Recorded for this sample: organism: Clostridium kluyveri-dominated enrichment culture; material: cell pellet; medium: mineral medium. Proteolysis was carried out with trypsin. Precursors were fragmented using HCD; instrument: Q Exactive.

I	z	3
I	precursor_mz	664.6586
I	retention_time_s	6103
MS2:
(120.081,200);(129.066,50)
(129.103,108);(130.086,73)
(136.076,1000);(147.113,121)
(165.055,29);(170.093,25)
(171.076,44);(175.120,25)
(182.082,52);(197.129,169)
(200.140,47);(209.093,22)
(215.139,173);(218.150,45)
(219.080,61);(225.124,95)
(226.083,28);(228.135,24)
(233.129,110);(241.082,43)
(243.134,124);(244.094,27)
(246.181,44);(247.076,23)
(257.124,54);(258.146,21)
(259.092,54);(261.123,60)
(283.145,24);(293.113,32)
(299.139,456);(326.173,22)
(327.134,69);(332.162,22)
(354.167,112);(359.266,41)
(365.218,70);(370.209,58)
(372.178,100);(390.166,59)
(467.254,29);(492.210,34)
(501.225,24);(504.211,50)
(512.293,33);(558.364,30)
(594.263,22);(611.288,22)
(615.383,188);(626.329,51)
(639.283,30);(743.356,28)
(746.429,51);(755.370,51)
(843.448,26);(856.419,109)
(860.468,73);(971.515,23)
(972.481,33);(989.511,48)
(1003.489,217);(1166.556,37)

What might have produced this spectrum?
EIELEEPYENMGAQLVK
Estimated confidence: 99%

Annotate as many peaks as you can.
147.113 [y1], 246.181 [y2], 359.266 [y3], 558.364 [y5], 615.383 [y6], 746.429 [y7], 860.468 [y8], 989.511 [y9], 243.134 [b2], 372.178 [b3], 129.103 [y1-18], 130.086 [y1-17], 843.448 [y8-17], 972.481 [y9-17], 225.124 [b2-18], 354.167 [b3-18], 467.254 [b4-18], 215.139 [a2], 129.066 [internal-GA], 226.083 [internal-EN-18], 233.129 [internal-PY-28], 241.082 [internal-EE-18], 244.094 [internal-EN], 257.124 [internal-GAQ], 259.092 [internal-EE], 261.123 [internal-PY], 293.113 [internal-YE], 370.209 [internal-GAQL], 390.166 [internal-EPY], 504.211 [internal-PYEN], 136.076 [Y immonium]

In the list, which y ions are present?
y1, y2, y3, y5, y6, y7, y8 and y9.

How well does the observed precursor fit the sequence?
Error -0.9 ppm vs. calculated m/z 664.6592.